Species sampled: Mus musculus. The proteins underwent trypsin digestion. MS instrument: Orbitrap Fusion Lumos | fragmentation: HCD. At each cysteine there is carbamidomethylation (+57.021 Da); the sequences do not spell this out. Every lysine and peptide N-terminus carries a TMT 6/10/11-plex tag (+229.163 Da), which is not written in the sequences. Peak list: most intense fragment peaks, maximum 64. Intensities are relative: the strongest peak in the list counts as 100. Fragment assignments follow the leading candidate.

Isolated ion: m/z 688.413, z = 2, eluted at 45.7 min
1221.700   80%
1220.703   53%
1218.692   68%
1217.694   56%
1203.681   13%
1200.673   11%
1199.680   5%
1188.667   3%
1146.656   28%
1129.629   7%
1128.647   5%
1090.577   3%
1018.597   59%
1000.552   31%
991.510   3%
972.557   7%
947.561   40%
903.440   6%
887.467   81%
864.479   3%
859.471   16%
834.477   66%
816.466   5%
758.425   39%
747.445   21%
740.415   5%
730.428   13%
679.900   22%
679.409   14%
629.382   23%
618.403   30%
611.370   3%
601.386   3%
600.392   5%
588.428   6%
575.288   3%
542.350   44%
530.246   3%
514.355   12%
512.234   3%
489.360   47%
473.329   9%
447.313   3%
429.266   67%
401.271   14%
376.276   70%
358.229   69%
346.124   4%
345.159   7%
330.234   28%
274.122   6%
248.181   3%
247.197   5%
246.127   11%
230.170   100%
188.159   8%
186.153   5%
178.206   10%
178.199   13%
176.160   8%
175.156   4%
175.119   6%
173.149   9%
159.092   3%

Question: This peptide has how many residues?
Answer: It has 8 residues.

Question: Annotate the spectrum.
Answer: {"whole tag": 230.17, "a1": 330.23, "int SEE": 346.12, "b1": 358.23, "y1": 376.28, "a2": 401.27, "b2": 429.27, "y2": 489.36, "a3": 514.36, "b3": 542.35, "y3-H2O": 600.39, "a4": 601.39, "b4-H2O": 611.37, "y3": 618.40, "b4": 629.38, "precursor-H2O²⁺": 679.41, "precursor-NH3²⁺": 679.90, "a5": 730.43, "b5-H2O": 740.42, "y4": 747.45, "b5": 758.43, "y5-H2O": 816.47, "y5": 834.48, "a6": 859.47, "b6": 887.47, "y6": 947.56, "a7": 972.56, "b7": 1000.55, "y7": 1018.60}

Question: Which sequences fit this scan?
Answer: QALSEEIK
Reliability: confident

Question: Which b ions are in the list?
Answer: b1, b2, b3, b4, b5, b6 and b7.

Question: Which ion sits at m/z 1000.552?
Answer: m/z 1000.552 is assigned as b7, that is, the first 7 residues (QALSEEI), charge 1+.

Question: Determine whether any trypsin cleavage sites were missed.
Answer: Zero.